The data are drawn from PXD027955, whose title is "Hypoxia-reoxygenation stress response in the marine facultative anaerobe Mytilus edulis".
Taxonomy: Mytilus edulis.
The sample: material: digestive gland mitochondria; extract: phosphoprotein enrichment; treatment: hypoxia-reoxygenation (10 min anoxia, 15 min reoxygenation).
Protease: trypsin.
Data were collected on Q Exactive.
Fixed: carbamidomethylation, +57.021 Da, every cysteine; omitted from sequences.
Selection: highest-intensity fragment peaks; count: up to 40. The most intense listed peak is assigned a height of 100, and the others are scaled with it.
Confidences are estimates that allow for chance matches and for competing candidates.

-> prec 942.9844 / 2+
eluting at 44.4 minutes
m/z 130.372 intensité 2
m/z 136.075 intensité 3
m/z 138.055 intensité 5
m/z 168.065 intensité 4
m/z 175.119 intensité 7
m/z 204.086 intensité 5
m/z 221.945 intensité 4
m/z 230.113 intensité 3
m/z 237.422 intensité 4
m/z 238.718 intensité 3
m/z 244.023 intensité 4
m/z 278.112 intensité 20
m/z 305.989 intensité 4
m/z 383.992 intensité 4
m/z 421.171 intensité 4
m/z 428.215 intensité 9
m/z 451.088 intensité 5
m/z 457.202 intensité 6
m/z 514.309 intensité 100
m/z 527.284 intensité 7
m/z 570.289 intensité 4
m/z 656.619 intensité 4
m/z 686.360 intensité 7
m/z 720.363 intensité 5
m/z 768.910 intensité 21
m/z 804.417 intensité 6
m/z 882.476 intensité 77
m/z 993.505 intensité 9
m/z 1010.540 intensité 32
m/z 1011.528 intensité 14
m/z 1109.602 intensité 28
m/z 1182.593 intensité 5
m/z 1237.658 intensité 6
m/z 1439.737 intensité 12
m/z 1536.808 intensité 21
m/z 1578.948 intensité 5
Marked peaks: y1 +R = 175.119, y4 +PNK = 514.309, y6 +GD = 686.360, y8 +PV = 882.476, y9 +Q = 1010.540, y10 +V = 1109.602, y11 +Q = 1237.658, y13 +TT = 1439.737, y14 +P = 1536.808, y14^2 = 768.910, y15^2 +A = 804.417, b2 +YN = 278.112, y9-NH3 = 993.505, b11-NH3 = 1182.593, int(TQ) = 230.113, int(PTTQ) = 428.215, int(PTTQV) = 527.284, immonium Y = 136.075
ID: YNAPTTQVQPVGDPNKR
ID confidence: very high
Other candidates: none
Theoretical neutral mass: 1883.9490 Da
Error: +2.8 ppm
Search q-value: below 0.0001
Source protein: SPAG9 (MEDL_18120, A0A8S3RA38)
Precursor neutral mass: 1883.954 Da
Residues the ladder does not order: Y1-N2, P10-V11, G12-D13, P14-K16